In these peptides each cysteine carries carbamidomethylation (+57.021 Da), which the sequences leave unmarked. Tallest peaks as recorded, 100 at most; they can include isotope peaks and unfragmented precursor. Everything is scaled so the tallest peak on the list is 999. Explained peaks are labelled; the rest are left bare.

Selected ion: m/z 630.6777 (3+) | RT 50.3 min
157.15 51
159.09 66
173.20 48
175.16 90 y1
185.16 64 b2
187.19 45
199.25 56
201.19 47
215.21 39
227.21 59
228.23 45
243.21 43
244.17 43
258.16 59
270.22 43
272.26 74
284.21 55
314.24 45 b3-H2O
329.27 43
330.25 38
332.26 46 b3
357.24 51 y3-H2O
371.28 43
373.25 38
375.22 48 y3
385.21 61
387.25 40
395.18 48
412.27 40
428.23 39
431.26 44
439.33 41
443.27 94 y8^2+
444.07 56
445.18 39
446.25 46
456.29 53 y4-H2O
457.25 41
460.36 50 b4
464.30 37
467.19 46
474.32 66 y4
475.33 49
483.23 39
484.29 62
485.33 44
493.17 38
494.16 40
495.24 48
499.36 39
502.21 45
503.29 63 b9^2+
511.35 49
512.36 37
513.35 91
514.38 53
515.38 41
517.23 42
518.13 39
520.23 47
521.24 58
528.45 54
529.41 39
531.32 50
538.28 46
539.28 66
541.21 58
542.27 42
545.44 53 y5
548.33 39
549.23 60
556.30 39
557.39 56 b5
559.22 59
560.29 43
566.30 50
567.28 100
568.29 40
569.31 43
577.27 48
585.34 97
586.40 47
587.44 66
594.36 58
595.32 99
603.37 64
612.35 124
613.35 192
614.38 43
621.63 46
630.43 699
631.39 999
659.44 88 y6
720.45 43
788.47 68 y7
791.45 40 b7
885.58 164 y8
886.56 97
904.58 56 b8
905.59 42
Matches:
1) SPFKPSFLTPENAVTVR, 99%
Modifications: none
Cleavages seen: 13 of 16
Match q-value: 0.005
From protein: Trypanosoma Tc-38 (p38) protein domain-containing protein (Tb05.6E7.870, Q57U77)
Residues: 153-169
Protein's organism: Trypanosoma brucei
Precursor neutral mass: 1889.011 Da

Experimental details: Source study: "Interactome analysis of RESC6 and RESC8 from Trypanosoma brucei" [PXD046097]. The sample was obtained from Trypanosoma brucei. The study asks how the organizer protein RESC14 shapes protein interactions within the RNA editing substrate binding complex in Trypanosoma brucei mitochondria. RESC6 and RESC8 were TurboID-tagged in a RESC14 RNAi background, biotinylated mitochondrial proteins were pulled down with streptavidin, and the parental 29-13 cells served as the negative control. Digestion: trypsin. Setup: Orbitrap Fusion Lumos, HCD. The fragment scans are low resolution (about ±0.5 m/z).